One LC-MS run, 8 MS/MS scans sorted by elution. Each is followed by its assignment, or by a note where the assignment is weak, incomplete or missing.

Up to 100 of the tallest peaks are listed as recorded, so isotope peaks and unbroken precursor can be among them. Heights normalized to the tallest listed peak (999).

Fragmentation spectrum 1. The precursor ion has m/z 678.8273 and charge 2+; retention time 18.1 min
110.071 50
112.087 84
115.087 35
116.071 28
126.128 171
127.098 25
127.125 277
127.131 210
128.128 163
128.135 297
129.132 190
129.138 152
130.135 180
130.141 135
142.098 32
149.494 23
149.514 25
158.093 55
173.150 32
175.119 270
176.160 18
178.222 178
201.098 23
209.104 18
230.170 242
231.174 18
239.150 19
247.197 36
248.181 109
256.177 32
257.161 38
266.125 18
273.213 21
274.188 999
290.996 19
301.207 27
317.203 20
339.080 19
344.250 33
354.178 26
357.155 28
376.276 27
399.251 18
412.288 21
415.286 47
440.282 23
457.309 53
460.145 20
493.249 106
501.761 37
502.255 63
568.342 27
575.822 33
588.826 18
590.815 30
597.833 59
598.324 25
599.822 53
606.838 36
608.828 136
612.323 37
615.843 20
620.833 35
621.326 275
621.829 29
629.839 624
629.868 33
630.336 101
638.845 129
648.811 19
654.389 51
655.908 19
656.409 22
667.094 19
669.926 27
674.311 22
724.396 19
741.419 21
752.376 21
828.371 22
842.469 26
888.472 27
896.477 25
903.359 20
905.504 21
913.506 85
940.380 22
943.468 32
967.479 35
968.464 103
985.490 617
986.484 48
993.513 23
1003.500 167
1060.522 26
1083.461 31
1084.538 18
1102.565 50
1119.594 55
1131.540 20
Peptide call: (tmt)-ARQS(ph)SEDVR [0.85]; (tmt)-ARQSS(ph)EDVR [0.15]
The site of the modification is ambiguous.
From protein: Ephrin type-A receptor 2 (Epha2, Q03145)
Organism: Mus musculus
Peaks accounted for for the first candidate: 112.087: imm. R-NH3, 126.128: reporter ion, 127.125: reporter ion, 127.131: reporter ion, 128.128: reporter ion, 128.135: reporter ion, 129.132: reporter ion, 129.138: reporter ion, 130.135: reporter ion, 130.141: reporter ion, 158.093: y(1)-NH3, 175.119: y(1), 230.170: intact tag, 231.174: intact tag iso1, 256.177: y(2)-H2O, 257.161: y(2)-NH3, 273.213: a(1), 274.188: y(2), 301.207: b(1), 440.282: b(2)-NH3, 457.309: b(2), 493.249: b(7)-H3PO4++, 568.342: b(3)-NH3, 629.839: p-H3PO4++, 630.336: p-H3PO4++ iso1, 654.389: b(4)-H3PO4, 674.311: y(6)-H3PO4, 741.419: b(5)-H3PO4, 985.490: b(7)-H3PO4, 1083.461: b(7)

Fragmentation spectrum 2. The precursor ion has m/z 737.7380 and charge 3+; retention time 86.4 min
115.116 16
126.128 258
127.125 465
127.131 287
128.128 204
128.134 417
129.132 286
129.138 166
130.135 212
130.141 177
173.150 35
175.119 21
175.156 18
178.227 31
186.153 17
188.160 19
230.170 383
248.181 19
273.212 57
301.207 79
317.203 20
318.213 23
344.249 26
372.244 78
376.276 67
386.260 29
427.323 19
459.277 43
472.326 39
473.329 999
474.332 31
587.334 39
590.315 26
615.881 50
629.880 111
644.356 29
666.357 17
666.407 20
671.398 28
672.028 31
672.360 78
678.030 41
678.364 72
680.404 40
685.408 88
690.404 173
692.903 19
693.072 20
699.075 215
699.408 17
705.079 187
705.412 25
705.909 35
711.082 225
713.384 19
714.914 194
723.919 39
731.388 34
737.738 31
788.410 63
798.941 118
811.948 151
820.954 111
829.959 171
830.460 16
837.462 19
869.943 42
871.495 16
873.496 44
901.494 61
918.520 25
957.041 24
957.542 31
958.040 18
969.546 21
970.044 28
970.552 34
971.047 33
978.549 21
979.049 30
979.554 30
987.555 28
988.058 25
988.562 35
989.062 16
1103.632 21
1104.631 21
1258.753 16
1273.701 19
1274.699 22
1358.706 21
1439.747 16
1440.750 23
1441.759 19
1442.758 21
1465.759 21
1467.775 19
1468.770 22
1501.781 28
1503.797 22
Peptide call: (tmt)-AASQGSGLK(tmt)TS(ph)PDPK(tmt) [0.95]
From protein: Lysine-rich nucleolar protein 1 (Knop1, Q9Z2Q2)
Organism: Mus musculus
Peaks accounted for: 126.128: reporter ion, 127.125: reporter ion, 127.131: reporter ion, 128.128: reporter ion, 128.134: reporter ion, 129.132: reporter ion, 129.138: reporter ion, 130.135: reporter ion, 130.141: reporter ion, 230.170: intact tag, 273.212: a(1), 301.207: b(1), 344.249: a(2), 372.244: b(2), 376.276: y(1), 459.277: b(3), 473.329: y(2), 474.332: y(2) iso1, 587.334: b(4), 629.880: b(9)++, 644.356: b(5), 671.398: b(10)-H2O++, 680.404: b(10)++, 685.408: y(4), 705.079: p-H3PO4+++, 705.412: p-H3PO4+++ iso1, 713.384: b(6)-H2O, 714.914: b(11)-H3PO4++, 731.388: b(6), 737.738: p+++, 788.410: b(7), 820.954: b(13)-H3PO4++, 869.943: b(13)++, 871.495: y(13)-H3PO4++, 873.496: a(8), 901.494: b(8), 1258.753: b(9)

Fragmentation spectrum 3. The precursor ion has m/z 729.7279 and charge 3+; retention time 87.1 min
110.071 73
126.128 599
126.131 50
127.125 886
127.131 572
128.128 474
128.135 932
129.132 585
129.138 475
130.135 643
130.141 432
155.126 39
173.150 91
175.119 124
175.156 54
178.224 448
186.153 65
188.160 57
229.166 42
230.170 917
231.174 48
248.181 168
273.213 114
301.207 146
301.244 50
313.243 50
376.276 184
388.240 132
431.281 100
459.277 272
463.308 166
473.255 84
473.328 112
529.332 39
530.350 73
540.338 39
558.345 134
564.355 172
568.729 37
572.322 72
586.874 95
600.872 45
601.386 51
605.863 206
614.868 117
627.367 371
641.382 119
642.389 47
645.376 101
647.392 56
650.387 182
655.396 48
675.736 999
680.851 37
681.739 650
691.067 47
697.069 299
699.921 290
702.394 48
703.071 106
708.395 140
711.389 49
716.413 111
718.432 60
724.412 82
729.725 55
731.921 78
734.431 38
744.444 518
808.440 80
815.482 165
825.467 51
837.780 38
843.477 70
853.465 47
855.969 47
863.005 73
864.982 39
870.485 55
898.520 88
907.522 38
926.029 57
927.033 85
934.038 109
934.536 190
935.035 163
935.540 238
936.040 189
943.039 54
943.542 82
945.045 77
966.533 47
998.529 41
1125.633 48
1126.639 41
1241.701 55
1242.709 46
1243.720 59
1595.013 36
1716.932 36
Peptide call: (tmt)-ASAVS(ph)PEK(tmt)APM(ox)TSK(tmt) [0.99]
From protein: Treacle protein (Tcof1, O08784)
Organism: Mus musculus
Peaks accounted for: 126.128: reporter ion, 126.131: reporter ion, 127.125: reporter ion, 127.131: reporter ion, 128.128: reporter ion, 128.135: reporter ion, 129.132: reporter ion, 129.138: reporter ion, 130.135: reporter ion, 130.141: reporter ion, 230.170: intact tag, 231.174: intact tag iso1, 273.213: a(1), 301.207: b(1), 376.276: y(1), 388.240: b(2), 431.281: a(3), 459.277: b(3), 463.308: y(2), 530.350: a(4), 540.338: b(4)-H2O, 558.345: b(4), 564.355: y(3), 605.863: b(8)-H3PO4++, 627.367: b(5)-H3PO4, 641.382: b(9)-H3PO4++, 647.392: y(4)-CH4SO, 655.396: int. PEK(tmt)A, 697.069: p-H3PO4+++, 699.921: y(9)-CH4SO++, 708.395: p-CH4SO+++, 711.389: y(4), 724.412: b(6)-H3PO4, 729.725: p+++, 731.921: y(9)++, 744.444: y(5)-CH4SO, 808.440: y(5), 815.482: y(6)-CH4SO, 853.465: b(7)-H3PO4

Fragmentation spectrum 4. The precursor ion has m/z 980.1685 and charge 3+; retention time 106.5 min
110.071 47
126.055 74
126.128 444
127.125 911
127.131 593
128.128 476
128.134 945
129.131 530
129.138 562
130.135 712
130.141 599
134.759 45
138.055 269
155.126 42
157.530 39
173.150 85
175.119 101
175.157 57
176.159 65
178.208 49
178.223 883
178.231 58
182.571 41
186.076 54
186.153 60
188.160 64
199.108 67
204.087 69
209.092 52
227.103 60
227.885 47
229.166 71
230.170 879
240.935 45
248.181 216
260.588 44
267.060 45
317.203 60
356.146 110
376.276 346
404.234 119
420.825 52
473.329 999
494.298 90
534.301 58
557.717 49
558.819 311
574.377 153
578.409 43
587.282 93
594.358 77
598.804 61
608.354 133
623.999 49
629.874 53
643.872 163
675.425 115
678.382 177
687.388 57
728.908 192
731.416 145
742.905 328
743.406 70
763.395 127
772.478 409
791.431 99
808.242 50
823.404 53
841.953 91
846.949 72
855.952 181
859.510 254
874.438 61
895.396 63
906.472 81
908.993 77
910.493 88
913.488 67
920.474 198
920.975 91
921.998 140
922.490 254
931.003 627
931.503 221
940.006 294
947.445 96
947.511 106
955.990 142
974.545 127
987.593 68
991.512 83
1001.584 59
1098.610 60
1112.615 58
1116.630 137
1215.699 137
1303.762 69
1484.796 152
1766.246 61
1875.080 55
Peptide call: (tmt)-SSPK(tmt)EEVAS(ph)EPEEAASPTTPK(tmt) [0.99]
From protein: Nucleolar protein 56 (Nop56, Q9D6Z1)
Organism: Mus musculus
Peaks accounted for: 126.128: reporter ion, 127.125: reporter ion, 127.131: reporter ion, 128.128: reporter ion, 128.134: reporter ion, 129.131: reporter ion, 129.138: reporter ion, 130.135: reporter ion, 130.141: reporter ion, 199.108: int. PT, 209.092: int. EP-H2O, 227.103: int. EP, 230.170: intact tag, 317.203: b(1), 356.146: int. EPE, 376.276: y(1), 404.234: b(2), 473.329: y(2), 494.298: b(5)++, 558.819: b(6)++, 574.377: y(3), 608.354: b(7)++, 643.872: b(8)++, 675.425: y(4), 678.382: b(9)-H3PO4++, 742.905: b(10)-H3PO4++, 743.406: b(10)-H3PO4++ iso1, 772.478: y(5), 791.431: b(11)-H3PO4++, 855.952: b(12)-H3PO4++, 859.510: y(6), 920.474: b(13)-H3PO4++, 920.975: b(13)-H3PO4++ iso1, 947.511: p-H3PO4+++, 955.990: b(14)-H3PO4++, 987.593: b(5), 991.512: b(15)-H3PO4++, 1001.584: y(8), 1112.615: y(9)-H2O, 1116.630: b(6), 1215.699: b(7), 1484.796: b(10)-H3PO4

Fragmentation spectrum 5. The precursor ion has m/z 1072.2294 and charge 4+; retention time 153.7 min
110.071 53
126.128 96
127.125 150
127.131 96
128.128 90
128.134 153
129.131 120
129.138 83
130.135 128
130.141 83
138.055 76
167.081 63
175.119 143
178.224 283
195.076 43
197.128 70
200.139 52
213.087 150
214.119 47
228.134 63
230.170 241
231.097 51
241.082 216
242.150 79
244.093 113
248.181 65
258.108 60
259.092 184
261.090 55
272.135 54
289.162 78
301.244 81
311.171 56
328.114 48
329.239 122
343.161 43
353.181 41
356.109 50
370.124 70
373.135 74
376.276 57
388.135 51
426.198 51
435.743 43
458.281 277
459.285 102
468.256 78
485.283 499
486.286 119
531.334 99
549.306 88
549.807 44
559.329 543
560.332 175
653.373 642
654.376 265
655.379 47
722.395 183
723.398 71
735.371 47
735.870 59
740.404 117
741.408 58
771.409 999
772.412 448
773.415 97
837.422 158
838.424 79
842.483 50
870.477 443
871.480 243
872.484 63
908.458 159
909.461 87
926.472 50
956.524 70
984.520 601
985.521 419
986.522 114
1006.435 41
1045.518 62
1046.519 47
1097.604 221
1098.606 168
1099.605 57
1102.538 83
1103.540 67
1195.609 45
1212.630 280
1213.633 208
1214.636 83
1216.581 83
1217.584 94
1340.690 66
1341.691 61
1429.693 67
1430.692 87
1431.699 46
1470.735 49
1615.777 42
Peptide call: (tmt)-VETPDVNLDQEEEIQMETDEGQGGVNGHADS(ph)PAPVNR [0.99]
From protein: DNA replication licensing factor MCM6 (Mcm6, P97311)
Organism: Mus musculus
Peaks accounted for: 110.071: imm. H, 126.128: reporter ion, 127.125: reporter ion, 127.131: reporter ion, 128.128: reporter ion, 128.134: reporter ion, 129.131: reporter ion, 129.138: reporter ion, 130.135: reporter ion, 130.141: reporter ion, 175.119: y(1), 197.128: int. PV, 200.139: int. NL-CO, 213.087: int. PD, 214.119: int. VN, 228.134: int. NL, 230.170: intact tag, 231.097: int. ET, 241.082: int. EE-H2O, 242.150: int. IQ, 244.093: int. DQ, 258.108: int. QE, 259.092: int. EE, 261.090: int. ME, 272.135: y(2)-NH3, 289.162: y(2), 301.244: a(1), 311.171: int. PVN, 329.239: b(1), 343.161: int. NLD, 370.124: int. EEE-H2O, 373.135: int. DQE, 388.135: int. EEE, 426.198: int. PDVN, 458.281: b(2), 459.285: b(2) iso1, 468.256: y(4)-NH3, 485.283: y(4), 486.286: y(4) iso1, 531.334: a(3), 559.329: b(3), 560.332: b(3) iso1, 653.373: y(6), 654.376: y(6) iso1, 655.379: y(6) iso2, 722.395: y(7)-H3PO4, 723.398: y(7)-H3PO4 iso1, 771.409: b(5), 772.412: b(5) iso1, 773.415: b(5) iso2, 837.422: y(8)-H3PO4, 838.424: y(8)-H3PO4 iso1, 842.483: a(6), 870.477: b(6), 871.480: b(6) iso1, 872.484: b(6) iso2, 908.458: y(9)-H3PO4, 909.461: y(9)-H3PO4 iso1, 956.524: a(7), 984.520: b(7), 985.521: b(7) iso1, 986.522: b(7) iso2, 1006.435: y(9), 1045.518: y(10)-H3PO4, 1046.519: y(10)-H3PO4 iso1, 1097.604: b(8), 1098.606: b(8) iso1, 1099.605: b(8) iso2, 1102.538: y(11)-H3PO4, 1103.540: y(11)-H3PO4 iso1, 1195.609: b(9)-NH3, 1212.630: b(9), 1213.633: b(9) iso1, 1214.636: b(9) iso2, 1216.581: y(12)-H3PO4, 1217.584: y(12)-H3PO4 iso1, 1340.690: b(10), 1341.691: b(10) iso1, 1429.693: y(15)-H3PO4, 1430.692: y(15)-H3PO4 iso1, 1431.699: y(15)-H3PO4 iso2

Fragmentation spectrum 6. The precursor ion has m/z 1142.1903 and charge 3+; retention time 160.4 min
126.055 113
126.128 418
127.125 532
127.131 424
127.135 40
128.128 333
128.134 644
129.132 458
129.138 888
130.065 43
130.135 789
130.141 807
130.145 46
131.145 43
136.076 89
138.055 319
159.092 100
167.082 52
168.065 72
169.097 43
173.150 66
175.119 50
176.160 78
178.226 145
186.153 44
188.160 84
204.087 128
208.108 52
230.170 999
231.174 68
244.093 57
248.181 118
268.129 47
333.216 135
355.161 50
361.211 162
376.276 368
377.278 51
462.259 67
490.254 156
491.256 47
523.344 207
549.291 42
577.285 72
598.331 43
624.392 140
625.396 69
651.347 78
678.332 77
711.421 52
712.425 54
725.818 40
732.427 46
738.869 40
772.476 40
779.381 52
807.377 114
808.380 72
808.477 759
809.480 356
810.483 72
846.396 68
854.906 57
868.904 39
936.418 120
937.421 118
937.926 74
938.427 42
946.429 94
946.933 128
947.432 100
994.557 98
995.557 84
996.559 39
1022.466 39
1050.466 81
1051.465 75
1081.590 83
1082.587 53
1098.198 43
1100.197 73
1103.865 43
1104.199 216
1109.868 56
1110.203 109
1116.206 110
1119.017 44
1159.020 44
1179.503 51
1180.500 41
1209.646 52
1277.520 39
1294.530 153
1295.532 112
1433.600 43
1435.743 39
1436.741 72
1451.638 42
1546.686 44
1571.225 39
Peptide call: (tmt)-MESTEENEDRLATSS(ph)PEQSWPSTFK(tmt) [0.70]; (tmt)-MESTEENEDRLATS(ph)SPEQSWPSTFK(tmt) [0.15]; (tmt)-MESTEENEDRLAT(ph)SSPEQSWPSTFK(tmt) [0.10]
The site of the modification is ambiguous.
From protein: Protein PML (Pml, Q60953)
Organism: Mus musculus
Peaks accounted for for the first candidate: 126.128: reporter ion, 127.125: reporter ion, 127.131: reporter ion, 127.135: reporter ion, 128.128: reporter ion, 128.134: reporter ion, 129.132: reporter ion, 129.138: reporter ion, 130.135: reporter ion, 130.141: reporter ion, 130.145: reporter ion, 131.145: reporter ion, 159.092: imm. W, 230.170: intact tag, 231.174: intact tag iso1, 244.093: int. EN, 333.216: a(1), 355.161: int. PEQ, 361.211: b(1), 376.276: y(1), 377.278: y(1) iso1, 462.259: a(2), 490.254: b(2), 491.256: b(2) iso1, 523.344: y(2), 549.291: a(3), 577.285: b(3), 624.392: y(3), 625.396: y(3) iso1, 678.332: b(4), 711.421: y(4), 725.818: b(10)++, 779.381: a(5), 807.377: b(5), 808.380: b(5) iso1, 808.477: y(5), 809.480: y(5) iso1, 810.483: y(5) iso2, 936.418: b(6), 937.421: b(6) iso1, 938.427: b(6) iso2, 946.429: b(15)-H3PO4++, 946.933: b(15)-H3PO4++ iso1, 947.432: b(15)-H3PO4++ iso2, 994.557: y(6), 995.557: y(6) iso1, 996.559: y(6) iso2, 1022.466: a(7), 1050.466: b(7), 1051.465: b(7) iso1, 1081.590: y(7), 1082.587: y(7) iso1, 1179.503: b(8), 1180.500: b(8) iso1, 1209.646: y(8), 1294.530: b(9), 1295.532: b(9) iso1, 1433.600: b(10)-NH3, 1435.743: y(10), 1546.686: b(11)-NH3

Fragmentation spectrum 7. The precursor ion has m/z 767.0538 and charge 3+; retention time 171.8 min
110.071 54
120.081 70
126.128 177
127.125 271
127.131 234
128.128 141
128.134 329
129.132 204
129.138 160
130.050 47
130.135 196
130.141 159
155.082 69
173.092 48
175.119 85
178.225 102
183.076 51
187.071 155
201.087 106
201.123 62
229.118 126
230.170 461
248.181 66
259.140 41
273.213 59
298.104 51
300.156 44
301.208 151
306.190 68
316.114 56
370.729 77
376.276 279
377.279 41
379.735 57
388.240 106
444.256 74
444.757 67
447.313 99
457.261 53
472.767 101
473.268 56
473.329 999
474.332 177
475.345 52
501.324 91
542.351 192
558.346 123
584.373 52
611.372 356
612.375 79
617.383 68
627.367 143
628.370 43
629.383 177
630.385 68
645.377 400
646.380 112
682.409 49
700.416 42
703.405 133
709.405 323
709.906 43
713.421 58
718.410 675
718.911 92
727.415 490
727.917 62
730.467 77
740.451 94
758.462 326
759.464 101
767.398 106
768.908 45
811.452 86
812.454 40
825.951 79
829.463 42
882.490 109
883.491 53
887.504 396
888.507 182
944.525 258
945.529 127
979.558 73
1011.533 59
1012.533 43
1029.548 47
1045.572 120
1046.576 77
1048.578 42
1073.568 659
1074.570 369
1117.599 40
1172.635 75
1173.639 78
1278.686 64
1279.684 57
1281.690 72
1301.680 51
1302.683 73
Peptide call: (tmt)-ASLGSLEGEVEAEASS(ph)PK(tmt) [0.99]
From protein: AHNAK nucleoprotein (Ahnak, E9Q616)
Organism: Mus musculus
Peaks accounted for: 126.128: reporter ion, 127.125: reporter ion, 127.131: reporter ion, 128.128: reporter ion, 128.134: reporter ion, 129.132: reporter ion, 129.138: reporter ion, 130.135: reporter ion, 130.141: reporter ion, 173.092: int. EA-CO, 183.076: int. EA-H2O, 187.071: int. EG, 201.087: int. EA, 201.123: int. SL, 229.118: int. EV, 230.170: intact tag, 273.213: a(1), 298.104: int. EGE-H2O, 300.156: int. LEG, 301.208: b(1), 316.114: int. EGE, 376.276: y(1), 377.279: y(1) iso1, 388.240: b(2), 473.329: y(2), 474.332: y(2) iso1, 501.324: b(3), 542.351: y(3)-H3PO4, 558.346: b(4), 617.383: a(5), 627.367: b(5)-H2O, 628.370: b(5)-H2O iso1, 629.383: y(4)-H3PO4, 630.385: y(4)-H3PO4 iso1, 645.377: b(5), 646.380: b(5) iso1, 700.416: y(5)-H3PO4, 730.467: a(6), 740.451: b(6)-H2O, 758.462: b(6), 759.464: b(6) iso1, 829.463: y(6)-H3PO4, 887.504: b(7), 888.507: b(7) iso1, 944.525: b(8), 945.529: b(8) iso1, 1029.548: y(8)-H3PO4, 1045.572: a(9), 1046.576: a(9) iso1, 1073.568: b(9), 1074.570: b(9) iso1, 1172.635: b(10), 1173.639: b(10) iso1, 1301.680: b(11), 1302.683: b(11) iso1

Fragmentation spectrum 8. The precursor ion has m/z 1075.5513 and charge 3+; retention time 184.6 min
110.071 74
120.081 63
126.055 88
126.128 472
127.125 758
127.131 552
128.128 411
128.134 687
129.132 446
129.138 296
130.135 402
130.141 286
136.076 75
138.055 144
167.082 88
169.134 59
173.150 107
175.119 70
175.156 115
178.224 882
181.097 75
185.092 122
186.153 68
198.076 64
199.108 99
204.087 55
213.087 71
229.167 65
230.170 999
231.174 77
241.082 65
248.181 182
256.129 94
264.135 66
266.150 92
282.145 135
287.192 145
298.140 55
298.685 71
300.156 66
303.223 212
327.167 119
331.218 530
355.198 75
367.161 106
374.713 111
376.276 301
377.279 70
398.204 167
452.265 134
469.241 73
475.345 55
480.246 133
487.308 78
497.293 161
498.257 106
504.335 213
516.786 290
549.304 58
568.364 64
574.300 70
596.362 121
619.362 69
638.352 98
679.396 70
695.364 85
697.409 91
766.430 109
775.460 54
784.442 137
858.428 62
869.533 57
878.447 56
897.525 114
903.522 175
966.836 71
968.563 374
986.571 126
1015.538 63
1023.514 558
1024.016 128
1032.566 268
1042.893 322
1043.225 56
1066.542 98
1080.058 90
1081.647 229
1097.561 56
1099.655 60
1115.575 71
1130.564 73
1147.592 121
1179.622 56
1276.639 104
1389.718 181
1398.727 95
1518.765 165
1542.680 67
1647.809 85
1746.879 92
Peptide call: (tmt)-TPS(ph)VTSLALPTTVEELEDEGARDQK(tmt) [0.55]; (tmt)-TPSVT(ph)SLALPTTVEELEDEGARDQK(tmt) [0.35]; (tmt)-TPSVTS(ph)LALPTTVEELEDEGARDQK(tmt) [0.05]
The site of the modification is ambiguous.
From protein: U3 small nucleolar RNA-associated protein 14 homolog A (Utp14a, Q640M1)
Organism: Mus musculus
Peaks accounted for for the first candidate: 126.128: reporter ion, 127.125: reporter ion, 127.131: reporter ion, 128.128: reporter ion, 128.134: reporter ion, 129.132: reporter ion, 129.138: reporter ion, 130.135: reporter ion, 130.141: reporter ion, 181.097: int. PT-H2O, 199.108: int. PT, 230.170: intact tag, 231.174: intact tag iso1, 282.145: int. PTT-H2O, 300.156: int. PTT, 303.223: a(1), 331.218: b(1), 376.276: y(1), 377.279: y(1) iso1, 452.265: y(6)++, 487.308: y(2)-NH3, 497.293: b(3)-H3PO4, 504.335: y(2), 516.786: y(7)++, 574.300: y(8)++, 596.362: b(4)-H3PO4, 619.362: y(3), 695.364: y(10)++, 697.409: b(5)-H3PO4, 775.460: y(4), 784.442: b(6)-H3PO4, 897.525: b(7)-H3PO4, 903.522: y(6), 968.563: b(8)-H3PO4, 1015.538: y(7)-NH3, 1023.514: y(16)++, 1024.016: y(16)++ iso1, 1032.566: y(7), 1042.893: p-H3PO4+++, 1043.225: p-H3PO4+++ iso1, 1066.542: b(8), 1080.058: y(17)++, 1081.647: b(9)-H3PO4, 1115.575: y(18)++, 1130.564: y(8)-NH3, 1147.592: y(8), 1179.622: b(9), 1276.639: y(9), 1389.718: y(10), 1398.727: y(24)-H3PO4++, 1518.765: y(11), 1647.809: y(12), 1746.879: y(13)

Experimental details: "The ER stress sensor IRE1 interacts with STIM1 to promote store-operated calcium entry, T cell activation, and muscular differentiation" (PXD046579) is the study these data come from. Organism: Mus musculus. Conditions of this sample: strain: mouse embryonic fibroblasts; material: cells; medium: 25 mM glucose medium; extract: Fe-NTA phosphopeptide enrichment; mixed genotypes: IRE1 knockout and IRE1 knockout with IRE1-HA re-expression. The enzyme used for digestion was trypsin. Acquisition details: instrument Orbitrap Fusion Lumos, fragmentation HCD.